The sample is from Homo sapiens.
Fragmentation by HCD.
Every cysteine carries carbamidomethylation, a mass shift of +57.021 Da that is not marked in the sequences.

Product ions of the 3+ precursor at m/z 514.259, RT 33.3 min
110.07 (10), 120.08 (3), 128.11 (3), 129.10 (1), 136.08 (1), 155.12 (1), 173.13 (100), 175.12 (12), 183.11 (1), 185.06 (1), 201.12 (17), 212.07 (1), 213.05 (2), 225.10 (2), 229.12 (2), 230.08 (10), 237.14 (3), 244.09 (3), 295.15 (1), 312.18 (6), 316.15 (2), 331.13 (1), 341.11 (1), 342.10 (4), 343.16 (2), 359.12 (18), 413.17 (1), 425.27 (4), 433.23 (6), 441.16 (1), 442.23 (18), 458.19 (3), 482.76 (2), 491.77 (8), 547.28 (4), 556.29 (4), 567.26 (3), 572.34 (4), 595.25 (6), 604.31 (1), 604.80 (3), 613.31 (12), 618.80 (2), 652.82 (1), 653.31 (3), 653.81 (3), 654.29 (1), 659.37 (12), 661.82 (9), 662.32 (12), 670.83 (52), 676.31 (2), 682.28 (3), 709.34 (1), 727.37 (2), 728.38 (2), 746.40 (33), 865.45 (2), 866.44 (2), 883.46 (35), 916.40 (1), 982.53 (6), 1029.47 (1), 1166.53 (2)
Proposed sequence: SLDNEVHSSFIHR
P(correct): 0.99
Also possible: none close
Mods: none
Chemical formula: C66H101N21O22
Source protein: Bone morphogenetic protein 7 (BMP7, P18075)
Position in protein: 32-44
Organism: Homo sapiens
Observed mass: 1539.755 Da
Peak labels: 173.13 a(2); 670.83 y(11)^2; 883.46 y(7); 746.40 y(6); 359.12 int. DNE; 442.23 y(7)^2; 201.12 b(2); 662.32 y(11)-17^2; 175.12 y(1); 613.31 y(10)^2; 659.37 y(5); 230.08 int. DN; 110.07 Imm-H; 661.82 y(11)-18^2; 491.77 y(8)^2; 312.18 y(2); 433.23 y(7)-18^2; 982.53 y(8); 547.28 y(9)-18^2; 556.29 y(9)^2; 425.27 y(3); 244.09 int. NE; 604.80 y(10)-17^2; 458.19 int. DNEV; 120.08 Imm-F; 237.14 int. VH; 727.37 y(12)^2; 728.38 y(6)-18; 482.76 y(8)-18^2; 225.10 int. HS; 865.45 y(7)-18; 866.44 y(7)-17; 316.15 b(3); 343.16 int. LDN; 229.12 int. LD; 604.31 y(10)-18^2; 341.11 int. DNE-18; 295.15 y(2)-17; 183.11 b(2)-18; 413.17 b(4)-17